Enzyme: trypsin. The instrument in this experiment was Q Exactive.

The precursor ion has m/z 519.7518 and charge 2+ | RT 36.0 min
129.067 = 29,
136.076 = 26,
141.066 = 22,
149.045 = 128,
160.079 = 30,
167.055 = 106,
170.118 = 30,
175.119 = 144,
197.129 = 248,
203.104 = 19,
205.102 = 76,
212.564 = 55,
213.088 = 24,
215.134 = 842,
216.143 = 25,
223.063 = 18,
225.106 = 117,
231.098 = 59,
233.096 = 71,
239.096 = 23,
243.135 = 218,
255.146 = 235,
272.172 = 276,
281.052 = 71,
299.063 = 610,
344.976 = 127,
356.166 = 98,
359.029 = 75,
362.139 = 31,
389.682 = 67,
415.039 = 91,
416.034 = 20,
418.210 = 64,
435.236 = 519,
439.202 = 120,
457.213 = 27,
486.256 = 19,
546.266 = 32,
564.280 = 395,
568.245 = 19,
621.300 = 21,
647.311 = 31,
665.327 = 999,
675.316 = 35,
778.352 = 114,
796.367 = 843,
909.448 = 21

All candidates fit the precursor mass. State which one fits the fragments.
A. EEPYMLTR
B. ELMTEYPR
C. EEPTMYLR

Final answer: B, ELMTEYPR. Matching b and y ions: 2 for A, 8 for B and 2 for C.

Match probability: 0.99
Peaks accounted for:
Imm-Y	136.076
y1	175.119
TE-CO internal	203.104
MT-CO internal	205.102
TE-H2O internal	213.088
TE internal	231.098
MT internal	233.096
b2	243.135
y2-NH3	255.146
y2	272.172
b3-H2O	356.166
MTE internal	362.139
y6-H2O^2	389.682
y3-NH3	418.210
y3	435.236
b4-H2O	457.213
y4-H2O	546.266
y4	564.280
y5-H2O	647.311
y5	665.327
y6-H2O	778.352
y6	796.367
y7	909.448